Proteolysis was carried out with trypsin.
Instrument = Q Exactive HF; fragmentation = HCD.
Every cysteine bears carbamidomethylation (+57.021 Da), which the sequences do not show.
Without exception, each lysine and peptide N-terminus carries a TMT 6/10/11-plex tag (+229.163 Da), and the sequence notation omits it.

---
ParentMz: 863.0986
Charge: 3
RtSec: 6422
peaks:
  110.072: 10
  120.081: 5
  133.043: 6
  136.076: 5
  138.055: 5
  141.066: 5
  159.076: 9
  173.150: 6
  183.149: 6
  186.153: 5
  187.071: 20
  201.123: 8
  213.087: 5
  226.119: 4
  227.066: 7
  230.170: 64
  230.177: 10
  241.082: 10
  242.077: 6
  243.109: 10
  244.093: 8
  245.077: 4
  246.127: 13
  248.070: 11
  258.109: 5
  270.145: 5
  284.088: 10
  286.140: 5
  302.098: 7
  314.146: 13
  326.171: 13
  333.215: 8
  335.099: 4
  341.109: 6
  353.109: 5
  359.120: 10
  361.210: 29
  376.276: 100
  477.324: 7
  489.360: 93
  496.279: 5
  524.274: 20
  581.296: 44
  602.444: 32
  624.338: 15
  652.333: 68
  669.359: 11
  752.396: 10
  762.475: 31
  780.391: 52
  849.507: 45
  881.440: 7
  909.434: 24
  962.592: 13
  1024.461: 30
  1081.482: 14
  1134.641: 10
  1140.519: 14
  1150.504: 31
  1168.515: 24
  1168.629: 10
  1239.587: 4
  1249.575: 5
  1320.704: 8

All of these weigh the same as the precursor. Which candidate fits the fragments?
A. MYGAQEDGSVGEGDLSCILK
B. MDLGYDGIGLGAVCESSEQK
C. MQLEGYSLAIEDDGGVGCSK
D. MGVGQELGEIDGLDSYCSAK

A.

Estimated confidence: 99%
Assignments: 133.043 imm C(cam), 136.076 imm Y, 159.076 int. GE-CO, 187.071 int. GE, 201.123 int. LS, 227.066 int. ED-H2O, 230.170 tag ion, 244.093 int. GEG, 245.077 int. ED, 248.070 int. SC, 258.109 int. QE, 284.088 int. EDG-H2O, 286.140 int. VGE, 302.098 int. EDG, 333.215 a1, 359.120 int. GEGD, 361.210 b1, 376.276 y1, 489.360 y2, 496.279 a2, 524.274 b2, 581.296 b3, 602.444 y3, 624.338 a4, 652.333 b4, 752.396 a5, 762.475 y4, 780.391 b5, 849.507 y5, 881.440 a6, 909.434 b6, 962.592 y6, 1024.461 b7, 1081.482 b8, 1134.641 y8, 1140.519 a9, 1150.504 b9-H2O, 1168.515 b9, 1249.575 b10-H2O, 1320.704 y10